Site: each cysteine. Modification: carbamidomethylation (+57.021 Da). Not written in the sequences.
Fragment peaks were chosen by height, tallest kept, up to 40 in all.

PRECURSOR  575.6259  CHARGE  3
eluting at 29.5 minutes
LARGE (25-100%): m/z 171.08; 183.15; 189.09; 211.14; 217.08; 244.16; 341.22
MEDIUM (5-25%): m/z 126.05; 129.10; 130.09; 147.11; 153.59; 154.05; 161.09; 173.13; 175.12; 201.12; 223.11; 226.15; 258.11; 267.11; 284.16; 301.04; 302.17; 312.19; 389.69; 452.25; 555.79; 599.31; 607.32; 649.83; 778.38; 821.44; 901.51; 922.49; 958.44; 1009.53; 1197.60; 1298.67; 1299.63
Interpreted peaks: 147.11: y1+, 244.16: y2+, 341.22: y3+, 607.32: y5+, 821.44: y7+, 922.49: y8+, 1009.53: y9+, 555.79: y10++, 1197.60: y11+, 599.31: y11++, 1298.67: y12+, 649.83: y12++, 217.08: b2+, 129.10: y1-H2O+, 130.09: y1-NH3+, 226.15: y2-H2O+, 452.25: y4-H2O+, 189.09: a2+, 183.15: internal-PI-CO, 211.14: internal-PI, 267.11: internal-HE, 284.16: internal-ITS-H2O, 302.17: internal-ITS, 312.19: internal-PIT
Putative IDs:
1. SEPITSTSTTIHEPPK (high)
Mods: none
Monoisotopic mass: 1723.8628 Da
Precursor mass error: -4.0 ppm
Bonds covered: 11 of 15
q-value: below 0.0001
Protein match: Thiol-disulfide oxidoreductase ResA (resA, A0A0K2G859)
Organism: Nitrospira moscoviensis
Precursor neutral mass: 1723.856 Da
Residues whose order the peaks leave open: S1-E2, P3-I4, T10-I11, H12-E13

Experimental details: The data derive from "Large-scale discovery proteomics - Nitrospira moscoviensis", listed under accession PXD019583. This sample is of Nitrospira moscoviensis origin. The digesting enzyme was trypsin. Mass spectrometer used: Q Exactive.